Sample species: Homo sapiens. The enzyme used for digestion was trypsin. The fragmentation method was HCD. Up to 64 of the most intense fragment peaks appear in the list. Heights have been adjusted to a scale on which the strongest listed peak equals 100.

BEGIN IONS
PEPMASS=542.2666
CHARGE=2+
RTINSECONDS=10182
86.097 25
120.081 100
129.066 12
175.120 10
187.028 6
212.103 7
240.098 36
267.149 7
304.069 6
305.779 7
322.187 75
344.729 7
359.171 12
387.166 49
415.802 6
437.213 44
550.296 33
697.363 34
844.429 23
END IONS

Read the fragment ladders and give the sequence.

Given a precursor m/z of 542.2666 and a charge of 2+, the neutral mass equals 1082.519 Da.

Reading the y ions from the C-terminus, with water plus a proton (19.018) as the start:
y1 175.120: +156.102 = R
y2 322.187: +147.067 = F
y3 437.213: +115.026 = D
y4 550.296: +113.083 = L/I
y5 697.363: +147.067 = F
y6 844.429: +147.066 = F
Spacing between the final y ion and MH+: 239.10 = a gap, not read here

b-ion series, N-terminus onward, starting at 1.007 (a proton):
b? 240.098: +239.091 = a gap, not read here
b? 387.166: +147.068 = F

What the steps support is {239.091}FFLDFR; they leave the rest open. L = Leu or Ile.

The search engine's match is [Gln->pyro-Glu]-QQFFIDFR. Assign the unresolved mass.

239.091 Da is [Gln->pyro-Glu]-QQ, whose residues add up to 239.091.
Peptide mass: 1082.519 Da (calculated).

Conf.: almost certain
Peak assignments: immonium L/I (86.097); immonium F (120.081); y1 (175.120); a2 (212.103); b2 (240.098); y2 (322.187); a3 (359.171); b3 (387.166); y3 (437.213); y4 (550.296); y5 (697.363); y6 (844.429)